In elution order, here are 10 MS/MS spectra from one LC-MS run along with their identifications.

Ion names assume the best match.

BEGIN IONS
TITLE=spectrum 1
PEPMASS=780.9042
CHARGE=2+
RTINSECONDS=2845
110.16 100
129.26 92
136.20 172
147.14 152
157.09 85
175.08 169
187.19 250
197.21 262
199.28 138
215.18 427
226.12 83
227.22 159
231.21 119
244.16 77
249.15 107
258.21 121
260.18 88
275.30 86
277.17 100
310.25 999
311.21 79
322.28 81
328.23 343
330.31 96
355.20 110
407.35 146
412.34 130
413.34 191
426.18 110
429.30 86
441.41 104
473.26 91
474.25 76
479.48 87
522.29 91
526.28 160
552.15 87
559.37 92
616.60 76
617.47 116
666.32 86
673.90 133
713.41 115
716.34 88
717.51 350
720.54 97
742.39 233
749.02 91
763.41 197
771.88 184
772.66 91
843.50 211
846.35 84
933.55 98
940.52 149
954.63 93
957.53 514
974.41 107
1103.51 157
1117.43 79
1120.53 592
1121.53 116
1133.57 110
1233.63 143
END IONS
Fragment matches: 147.14 y1 +K, 275.30 y2 +Q, 412.34 y3 +H, 526.28 y4 +N, 742.39 y6 +SE, 843.50 y7 +T, 957.53 y8 +N, 479.48 y8++, 1120.53 y9 +Y, 1233.63 y10 +L, 617.47 y10++, 673.90 y11++ +L, 215.18 b2 +LT, 328.23 b3 +L, 441.41 b4 +L, 258.21 y2-NH3, 1103.51 y9-NH3, 197.21 b2-H2O, 310.25 b3-H2O, 187.19 a2, 413.34 a4, 771.88 p-H2O++, 110.16 H immonium, 136.20 Y immonium, 1121.53 y9 13C
Candidate: LTLLYNTSENHQK
P(correct): 99%
Theoretical neutral mass: 1559.7944 Da

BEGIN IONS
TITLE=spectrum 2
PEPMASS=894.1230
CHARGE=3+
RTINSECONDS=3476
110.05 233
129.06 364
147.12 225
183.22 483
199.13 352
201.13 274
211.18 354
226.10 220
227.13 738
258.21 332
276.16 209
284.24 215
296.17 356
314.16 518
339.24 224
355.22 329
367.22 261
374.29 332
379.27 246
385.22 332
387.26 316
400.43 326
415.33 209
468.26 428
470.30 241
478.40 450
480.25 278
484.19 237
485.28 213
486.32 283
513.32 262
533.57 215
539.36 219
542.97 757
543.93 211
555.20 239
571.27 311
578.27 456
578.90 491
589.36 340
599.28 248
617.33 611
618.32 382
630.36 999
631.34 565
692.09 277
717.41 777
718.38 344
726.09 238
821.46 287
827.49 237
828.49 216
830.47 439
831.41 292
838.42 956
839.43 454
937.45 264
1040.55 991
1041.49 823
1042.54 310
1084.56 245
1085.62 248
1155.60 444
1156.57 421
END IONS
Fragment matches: 147.12 y1 +K, 276.16 y2 +E, 630.36 y5 +PQE, 717.41 y6 +S, 830.47 y7 +L, 1040.55 y9 +PL, 129.06 b2 +GA, 379.27 b4 +LH, 480.25 b5 +T, 617.33 b6 +H, 827.49 b8 +PL, 478.40 b9++ +Q, 1084.56 b10 +E, 542.97 b10++, 1155.60 b11 +A, 578.27 b11++, 599.28 b6-H2O, 937.45 b9-H2O, 726.09 b14-H2O++, 110.05 H immonium, 718.38 y6 13C, 831.41 y7 13C, 1041.49 y9 13C
Candidate: GALHTHPLQEAPESATPLLSPQEEK
P(correct): 99%
Theoretical neutral mass: 2679.3504 Da

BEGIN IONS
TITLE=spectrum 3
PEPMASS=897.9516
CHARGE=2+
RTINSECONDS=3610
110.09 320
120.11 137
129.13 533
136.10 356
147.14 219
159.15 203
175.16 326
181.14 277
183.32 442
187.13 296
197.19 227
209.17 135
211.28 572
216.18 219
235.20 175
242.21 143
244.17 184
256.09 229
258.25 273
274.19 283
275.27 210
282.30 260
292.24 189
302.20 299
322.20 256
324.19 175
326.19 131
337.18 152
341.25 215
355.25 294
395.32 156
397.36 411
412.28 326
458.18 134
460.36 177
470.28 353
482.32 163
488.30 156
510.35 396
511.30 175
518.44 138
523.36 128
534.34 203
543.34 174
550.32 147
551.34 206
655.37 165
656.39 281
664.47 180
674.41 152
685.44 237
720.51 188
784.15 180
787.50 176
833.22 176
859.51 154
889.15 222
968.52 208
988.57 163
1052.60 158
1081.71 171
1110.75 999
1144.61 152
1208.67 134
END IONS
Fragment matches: 147.14 y1 +K, 412.28 y4 +HAG, 543.34 y5 +M, 674.41 y6 +M, 859.51 y8 +NA, 211.28 b2 +LP, 324.19 b3 +L, 395.32 b4 +A, 510.35 b5 +D, 129.13 y1-H2O, 187.13 y2-NH3, 258.25 y3-NH3, 656.39 y6-H2O, 720.51 b7-NH3, 183.32 a2, 482.32 a5, 889.15 p-H2O++, 110.09 H immonium, 511.30 b5 13C
Candidate: LPLADINAQNAMMHAGK
P(correct): 99%
Theoretical neutral mass: 1793.8917 Da

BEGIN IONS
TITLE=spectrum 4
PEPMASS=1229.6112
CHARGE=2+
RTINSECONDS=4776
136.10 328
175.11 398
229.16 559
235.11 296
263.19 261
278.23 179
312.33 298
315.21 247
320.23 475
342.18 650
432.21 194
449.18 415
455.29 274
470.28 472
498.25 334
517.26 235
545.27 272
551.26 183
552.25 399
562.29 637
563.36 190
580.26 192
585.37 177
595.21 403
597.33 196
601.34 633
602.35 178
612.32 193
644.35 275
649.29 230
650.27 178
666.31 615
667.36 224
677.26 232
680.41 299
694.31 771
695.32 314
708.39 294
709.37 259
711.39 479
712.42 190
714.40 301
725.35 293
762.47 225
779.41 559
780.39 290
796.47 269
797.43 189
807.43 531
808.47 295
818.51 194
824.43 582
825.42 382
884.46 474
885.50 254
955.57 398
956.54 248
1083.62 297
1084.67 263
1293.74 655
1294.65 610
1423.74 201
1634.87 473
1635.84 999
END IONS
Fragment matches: 175.11 y1 +R, 312.33 y2 +H, 470.28 y4 +GT, 601.34 y5 +M, 714.40 y6 +I, 884.46 y8 +GL, 955.57 y9 +A, 1083.62 y10 +Q, 1293.74 y12 +PI, 1634.87 y15 +PDE, 263.19 b2 +VY, 320.23 b3 +G, 597.33 b5 +YN, 711.39 b6 +N, 824.43 b7 +I, 580.26 b5-NH3, 694.31 b6-NH3, 807.43 b7-NH3, 235.11 a2, 455.29 a4, 796.47 a7, 136.10 Y immonium, 602.35 y5 13C, 695.32 b6-NH3 13C, 712.42 b6 13C, 808.47 b7-NH3 13C, 825.42 b7 13C, 885.50 y8 13C, 956.54 y9 13C, 1294.65 y12 13C
Candidate: VYGYNNIPDEPIQAGLIMGTHR
P(correct): 99%
Theoretical neutral mass: 2457.2111 Da

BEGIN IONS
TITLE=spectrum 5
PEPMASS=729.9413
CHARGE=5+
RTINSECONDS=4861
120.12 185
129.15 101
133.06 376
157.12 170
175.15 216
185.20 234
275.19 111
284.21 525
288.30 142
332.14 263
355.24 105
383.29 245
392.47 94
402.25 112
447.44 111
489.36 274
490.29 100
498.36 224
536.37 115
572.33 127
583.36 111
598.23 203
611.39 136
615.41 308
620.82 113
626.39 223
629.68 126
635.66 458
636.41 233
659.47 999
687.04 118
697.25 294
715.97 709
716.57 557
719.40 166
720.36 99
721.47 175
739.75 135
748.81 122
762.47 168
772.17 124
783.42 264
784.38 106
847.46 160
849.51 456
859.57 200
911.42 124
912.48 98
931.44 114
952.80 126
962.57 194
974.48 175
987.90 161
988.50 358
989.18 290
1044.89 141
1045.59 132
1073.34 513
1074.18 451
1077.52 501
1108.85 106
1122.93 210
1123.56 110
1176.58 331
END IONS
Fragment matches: 175.15 y1 +R, 288.30 y2 +L, 402.25 y3 +N, 489.36 y4 +S, 636.41 y5 +M(ox), 783.42 y6 +M(ox), 392.47 y6++, 911.42 y7 +Q, 536.37 y8++ +C(cam), 952.80 b15++, 635.66 b15+++, 659.47 b16+++ +A, 1044.89 b17++ +L, 1073.34 b18++ +G, 715.97 b18+++, 1122.93 b19++ +V, 157.12 y1-H2O, 120.12 F immonium, 490.29 y4 13C, 784.38 y6 13C
Candidate: VRDEFETFFHRPQTLALGVC(cam)NGC(cam)QM(ox)M(ox)SNLR
P(correct): 90%
Theoretical neutral mass: 3644.6745 Da

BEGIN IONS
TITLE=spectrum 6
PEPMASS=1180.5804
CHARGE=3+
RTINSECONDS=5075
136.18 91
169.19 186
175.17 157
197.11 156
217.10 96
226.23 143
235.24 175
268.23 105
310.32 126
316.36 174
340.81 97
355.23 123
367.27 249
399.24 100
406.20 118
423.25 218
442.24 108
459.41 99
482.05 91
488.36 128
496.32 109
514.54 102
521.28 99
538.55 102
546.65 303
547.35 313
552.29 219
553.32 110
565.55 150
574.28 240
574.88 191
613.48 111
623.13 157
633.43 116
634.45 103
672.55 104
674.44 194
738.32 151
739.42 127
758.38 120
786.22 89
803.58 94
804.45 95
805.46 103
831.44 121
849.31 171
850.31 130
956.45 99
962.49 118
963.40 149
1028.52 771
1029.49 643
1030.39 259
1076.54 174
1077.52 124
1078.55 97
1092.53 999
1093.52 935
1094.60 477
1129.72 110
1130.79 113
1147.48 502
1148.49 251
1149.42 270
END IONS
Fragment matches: 175.17 y1 +R, 423.25 y3 +TM(ox), 552.29 y4 +E, 738.32 y6 +SV, 1092.53 y9 +PQE, 546.65 y9++, 235.24 b2 +HP, 962.49 b9, 482.05 b9++, 1076.54 b10 +N, 1147.48 b11 +A, 574.28 b11++, 623.13 b12++ +P, 672.55 b13++ +V, 406.20 y3-NH3, 217.10 b2-H2O, 831.44 b8-H2O, 633.43 b6 or y5-H2O, 136.18 Y immonium, 1077.52 b10 13C, 1148.49 b11 13C
Candidate: HPVDIATDLNAPVLGLYGGQDTSIPQESVETM(ox)R
P(correct): 90%
Theoretical neutral mass: 3538.7250 Da

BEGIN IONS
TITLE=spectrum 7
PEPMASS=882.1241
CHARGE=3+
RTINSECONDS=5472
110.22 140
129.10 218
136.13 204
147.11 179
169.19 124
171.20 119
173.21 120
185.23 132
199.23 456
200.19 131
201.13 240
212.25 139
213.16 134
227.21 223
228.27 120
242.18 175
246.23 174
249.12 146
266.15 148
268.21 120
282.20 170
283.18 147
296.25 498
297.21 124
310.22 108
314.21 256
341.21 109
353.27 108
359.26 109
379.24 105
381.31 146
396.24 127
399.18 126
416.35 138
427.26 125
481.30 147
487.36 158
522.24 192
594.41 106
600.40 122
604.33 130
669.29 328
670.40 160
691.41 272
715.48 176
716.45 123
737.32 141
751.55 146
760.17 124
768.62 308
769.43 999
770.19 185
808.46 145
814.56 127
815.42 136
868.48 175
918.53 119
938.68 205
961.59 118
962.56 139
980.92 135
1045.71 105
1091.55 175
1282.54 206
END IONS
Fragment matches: 147.11 y1 +K, 522.24 y4 +C(cam)NT, 669.29 y5 +F, 1282.54 y11, 938.68 y16++, 1045.71 y18++ +TL, 201.13 b2 +IS, 314.21 b3 +L, 427.26 b4 +L, 769.43 b7 +QTL, 129.10 y1-H2O, 296.25 b3-H2O, 751.55 b7-H2O, 173.21 a2, 110.22 H immonium, 670.40 y5 13C
Candidate: ISLLQTLLSQHQPASC(cam)VVFC(cam)NTK
P(correct): 90%
Theoretical neutral mass: 2643.3513 Da

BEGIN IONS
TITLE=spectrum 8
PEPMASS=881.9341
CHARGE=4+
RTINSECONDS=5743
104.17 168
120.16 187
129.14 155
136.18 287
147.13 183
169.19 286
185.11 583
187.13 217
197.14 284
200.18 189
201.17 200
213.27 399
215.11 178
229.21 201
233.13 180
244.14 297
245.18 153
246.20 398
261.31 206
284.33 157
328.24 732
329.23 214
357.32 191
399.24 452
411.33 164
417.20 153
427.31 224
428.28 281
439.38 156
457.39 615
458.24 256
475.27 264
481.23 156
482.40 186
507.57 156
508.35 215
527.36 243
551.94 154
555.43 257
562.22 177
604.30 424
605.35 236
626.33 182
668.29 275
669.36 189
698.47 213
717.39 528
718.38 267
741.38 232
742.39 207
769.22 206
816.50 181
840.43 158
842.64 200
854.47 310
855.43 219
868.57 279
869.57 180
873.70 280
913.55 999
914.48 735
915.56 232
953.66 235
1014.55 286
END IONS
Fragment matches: 147.13 y1 +K, 246.20 y2 +V, 475.27 y5 +GGD, 604.30 y6 +E, 717.39 y7 +I, 816.50 y8 +V, 913.55 y9 +P, 457.39 y9++, 1014.55 y10 +T, 213.27 b2 +LV, 328.24 b3 +D, 427.31 b4 +V, 626.33 b6 +AQ, 741.38 b7 +D, 854.47 b8 +L, 953.66 b9 +V, 129.14 y1-H2O, 229.21 y2-NH3, 185.11 a2, 399.24 a4, 104.17 M immonium, 718.38 y7 13C, 855.43 b8 13C, 914.48 y9 13C
Candidate: LVDVAQDLVVTEDDC(cam)GTHEGILMTPVIEGGDVK
P(correct): 90%
Theoretical neutral mass: 3523.7062 Da

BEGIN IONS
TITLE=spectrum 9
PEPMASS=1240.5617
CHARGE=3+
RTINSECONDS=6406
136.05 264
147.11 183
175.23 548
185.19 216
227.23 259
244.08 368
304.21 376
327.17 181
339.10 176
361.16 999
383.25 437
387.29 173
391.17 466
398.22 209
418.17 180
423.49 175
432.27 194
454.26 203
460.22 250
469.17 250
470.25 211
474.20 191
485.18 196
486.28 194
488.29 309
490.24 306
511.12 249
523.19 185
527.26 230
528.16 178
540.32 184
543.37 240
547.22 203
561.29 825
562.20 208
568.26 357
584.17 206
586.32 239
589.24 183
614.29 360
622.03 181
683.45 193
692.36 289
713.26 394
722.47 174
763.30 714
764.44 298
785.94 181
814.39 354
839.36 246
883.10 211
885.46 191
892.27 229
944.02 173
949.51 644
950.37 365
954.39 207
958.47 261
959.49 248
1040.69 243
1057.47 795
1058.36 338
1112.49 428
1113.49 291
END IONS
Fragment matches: 175.23 y1 +R, 304.21 y2 +E, 361.16 y3 +G, 474.20 y4 +I, 561.29 y5 +S, 692.36 y6 +M, 763.30 y7 +A, 949.51 y9 +GE, 1112.49 y10 +Y, 839.36 y15++, 244.08 b2 +DQ, 391.17 b3 +M(ox), 490.24 b4 +V, 547.22 b5 +G, 958.47 b8 +PWQ, 1057.47 b9 +V, 136.05 Y immonium, 562.20 y5 13C, 764.44 y7 13C, 950.37 y9 13C, 1058.36 b9 13C, 1113.49 y10 13C
Candidate: DQM(ox)VGPWQVPVADC(cam)AVTTASLDSYYGEAMSIGER
P(correct): 98%
Theoretical neutral mass: 3718.6589 Da

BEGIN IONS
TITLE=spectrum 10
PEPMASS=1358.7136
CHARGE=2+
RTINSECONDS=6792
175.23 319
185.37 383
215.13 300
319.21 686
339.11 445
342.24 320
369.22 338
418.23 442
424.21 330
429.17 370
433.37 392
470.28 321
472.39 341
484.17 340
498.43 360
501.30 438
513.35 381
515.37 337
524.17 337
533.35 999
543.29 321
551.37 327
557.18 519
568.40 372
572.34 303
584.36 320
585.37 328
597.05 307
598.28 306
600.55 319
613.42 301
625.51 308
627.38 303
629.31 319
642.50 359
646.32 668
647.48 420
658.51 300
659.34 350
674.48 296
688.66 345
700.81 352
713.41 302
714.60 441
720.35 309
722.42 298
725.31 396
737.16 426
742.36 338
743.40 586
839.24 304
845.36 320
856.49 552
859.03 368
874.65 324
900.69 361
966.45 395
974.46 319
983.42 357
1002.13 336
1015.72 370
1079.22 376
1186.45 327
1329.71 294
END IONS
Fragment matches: 175.23 y1 +R, 319.21 y3 +SG, 418.23 y4 +V, 533.35 y5 +D, 1329.71 y12, 215.13 b2 +LT, 974.46 b9, 742.36 b7-H2O, 743.40 b7-NH3, 629.31 b6-NH3 or y6-NH3, 646.32 y6 or b6, 856.49 b8-NH3 or y8-H2O
Candidate: LTGFLNNITLGELVNNQEVLDVSGR via the M+1 peak
P(correct): 90%
Theoretical neutral mass: 2714.4239 Da

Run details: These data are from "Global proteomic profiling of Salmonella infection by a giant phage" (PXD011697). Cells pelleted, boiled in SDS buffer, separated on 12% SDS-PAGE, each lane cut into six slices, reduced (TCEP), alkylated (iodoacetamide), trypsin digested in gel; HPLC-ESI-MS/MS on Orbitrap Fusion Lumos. Experimental condition: organism: Salmonella enterica serovar Typhimurium; material: cells; medium: M9CA medium with glucose. Peptides were produced with trypsin as the protease. Recorded on Orbitrap Fusion Lumos. Fragments were measured at unit resolution, so match them within 0.5 m/z.